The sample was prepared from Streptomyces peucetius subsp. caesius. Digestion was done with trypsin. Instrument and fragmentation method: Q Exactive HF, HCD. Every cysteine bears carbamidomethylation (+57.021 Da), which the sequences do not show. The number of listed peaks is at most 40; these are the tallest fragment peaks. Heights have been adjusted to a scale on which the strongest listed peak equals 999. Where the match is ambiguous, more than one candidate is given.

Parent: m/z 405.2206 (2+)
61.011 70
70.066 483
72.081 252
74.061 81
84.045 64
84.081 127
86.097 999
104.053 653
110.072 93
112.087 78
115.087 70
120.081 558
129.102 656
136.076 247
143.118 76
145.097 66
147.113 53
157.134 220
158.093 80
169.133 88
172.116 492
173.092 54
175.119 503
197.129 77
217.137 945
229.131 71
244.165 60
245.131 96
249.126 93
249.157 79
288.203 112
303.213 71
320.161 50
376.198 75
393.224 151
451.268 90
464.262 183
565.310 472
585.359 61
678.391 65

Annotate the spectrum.
y1 +R: 175.12
y3 +FA: 393.22
y4 +A: 464.26
y5 +T: 565.31
y6 +L: 678.39
b2 +ML: 245.13
y1-17: 158.09
y2-17: 229.13
y3-17: 376.20
a2: 217.14
internal TA-28: 145.10
internal TA: 173.09
internal TAF: 320.16
immonium T: 74.06
immonium L/I: 86.10
immonium M: 104.05
immonium R-17: 112.09
immonium F: 120.08

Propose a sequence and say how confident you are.
* MLTAFAR: very high, 99%

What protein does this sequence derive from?
Protein translocase subunit SecY (secY, A0ABY6ILH3), residues 1 to 7 (shared; other genes: 1).

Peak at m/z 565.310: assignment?
The ion at m/z 565.310 is y5, corresponding to the last 5 residues (TAFAR), charge 1+.